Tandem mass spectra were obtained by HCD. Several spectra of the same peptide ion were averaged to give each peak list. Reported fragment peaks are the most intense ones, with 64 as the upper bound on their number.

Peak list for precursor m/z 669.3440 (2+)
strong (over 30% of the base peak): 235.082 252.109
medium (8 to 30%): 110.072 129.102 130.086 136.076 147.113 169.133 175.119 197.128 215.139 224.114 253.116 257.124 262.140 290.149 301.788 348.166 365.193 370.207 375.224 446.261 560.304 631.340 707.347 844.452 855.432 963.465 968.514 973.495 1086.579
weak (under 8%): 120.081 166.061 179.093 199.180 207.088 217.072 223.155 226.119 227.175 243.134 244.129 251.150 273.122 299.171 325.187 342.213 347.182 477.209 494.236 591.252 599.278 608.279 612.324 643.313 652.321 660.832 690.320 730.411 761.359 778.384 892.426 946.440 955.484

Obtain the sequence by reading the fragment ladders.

The precursor at m/z 669.3440 with charge 2+ has a neutral mass of 1336.673 Da.

The y ions, taken from the C-terminus, build up from water plus a proton (19.018):
y1 147.113: +128.095 = K
y2 262.140: +115.027 = D
y3 375.224: +113.084 = L/I
y4 446.261: +71.037 = A
y5 560.304: +114.043 = N
y6 631.340: +71.036 = A
y7 730.411: +99.071 = V
y8 844.452: +114.041 = N
y9 973.495: +129.043 = E
y10 1086.579: +113.084 = L/I
Subtract the last y ion from the whole peptide (MH+): 251.10 = maybe H + N; order not shown

b ions, from the N-terminus, starting at a proton (1.007):
b2 252.109: +251.102 = maybe H + N; order not shown
b3 365.193: +113.084 = L/I
b4 494.236: +129.043 = E
b5 608.279: +114.043 = N
b6 707.347: +99.068 = V
b7 778.384: +71.037 = A
b8 892.426: +114.042 = N
b9 963.465: +71.039 = A
Mass difference, last b ion to MH+ minus H2O: 356.21 = a gap, not read here

From these steps alone: {251.102}LENVANALDK. L stands for leucine or isoleucine, which have the same mass.

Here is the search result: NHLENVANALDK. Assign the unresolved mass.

- NH: calculated 251.102, observed 251.102
The peptide's calculated mass is 1336.674 Da.

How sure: 99%
Ion assignments:
b2+ 252.11
b2-NH3+ 235.08
y2+ 262.14
y10+ 1086.58
b3+ 365.19
y1+ 147.11
y9+ 973.50
immonium H 110.07
y1-H2O+ 129.10
y1-NH3+ 130.09
y6+ 631.34
b2+ 13C 253.12
y8+ 844.45
b6+ 707.35
a2+ 224.11
int. ANA 257.12
y3+ 375.22
y5+ 560.30
int. LE-CO 215.14
y4+ 446.26
b9+ 963.47
int. ANAL 370.21
b3-NH3+ 348.17
b7+ 778.38
b4+ 494.24
precursor-NH3++ 660.83
int. HL 251.15
b5+ 608.28
y11++ 612.32
b3-H2O+ 347.18
int. LE 243.13
y7+ 730.41
b6-NH3+ 690.32
b8+ 892.43
y2-H2O+ 244.13
y9-H2O+ 955.48
b4-NH3+ 477.21
b9-NH3+ 946.44
int. HL-CO 223.16
b5-NH3+ 591.25
int. NAL 299.17
b7-NH3+ 761.36